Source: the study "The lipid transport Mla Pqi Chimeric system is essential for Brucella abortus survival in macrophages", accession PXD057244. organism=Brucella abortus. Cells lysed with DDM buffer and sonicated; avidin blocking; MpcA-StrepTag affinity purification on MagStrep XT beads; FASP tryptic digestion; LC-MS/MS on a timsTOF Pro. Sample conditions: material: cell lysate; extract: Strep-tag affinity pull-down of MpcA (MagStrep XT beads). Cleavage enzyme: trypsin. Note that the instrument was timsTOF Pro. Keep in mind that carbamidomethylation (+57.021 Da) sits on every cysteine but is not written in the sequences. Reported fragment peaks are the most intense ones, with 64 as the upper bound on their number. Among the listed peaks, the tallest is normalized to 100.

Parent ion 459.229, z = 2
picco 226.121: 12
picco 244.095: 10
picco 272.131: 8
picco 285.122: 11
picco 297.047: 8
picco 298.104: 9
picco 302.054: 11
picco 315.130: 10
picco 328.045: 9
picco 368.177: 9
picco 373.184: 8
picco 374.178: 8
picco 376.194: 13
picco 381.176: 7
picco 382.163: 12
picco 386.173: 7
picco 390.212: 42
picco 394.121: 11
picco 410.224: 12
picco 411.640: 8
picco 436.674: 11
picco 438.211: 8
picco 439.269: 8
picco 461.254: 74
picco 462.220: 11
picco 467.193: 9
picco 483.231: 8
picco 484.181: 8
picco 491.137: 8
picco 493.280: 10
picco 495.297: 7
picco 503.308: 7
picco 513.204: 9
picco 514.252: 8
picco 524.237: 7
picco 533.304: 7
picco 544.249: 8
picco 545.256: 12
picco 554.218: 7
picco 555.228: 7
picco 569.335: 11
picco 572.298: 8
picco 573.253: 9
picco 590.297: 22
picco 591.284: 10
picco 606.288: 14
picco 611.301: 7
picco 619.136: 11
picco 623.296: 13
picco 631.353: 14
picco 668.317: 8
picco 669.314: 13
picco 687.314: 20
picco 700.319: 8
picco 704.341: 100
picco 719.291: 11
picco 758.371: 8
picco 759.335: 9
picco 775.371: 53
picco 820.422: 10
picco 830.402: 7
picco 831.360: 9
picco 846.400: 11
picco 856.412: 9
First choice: AAANEAWGK
Probability correct: 99%
PTMs: none | Intensity explained: 40% | Cleavages seen: 6 of 8 | Source protein: Metallo-beta-lactamase family protein (BruAb1_0831, Q57DT6) | Protein positions: 538-546 | Taxon: Brucella abortus | Precursor neutral mass: 916.443 Da | Order not fixed by the main ion series: W7-K9
Fragment matches:
315.130 → internal-ANE
373.184 → y3-NH3
390.212 → y3
461.254 → y4
590.297 → y5
687.314 → y6-NH3
704.341 → y6
775.371 → y7
846.400 → y8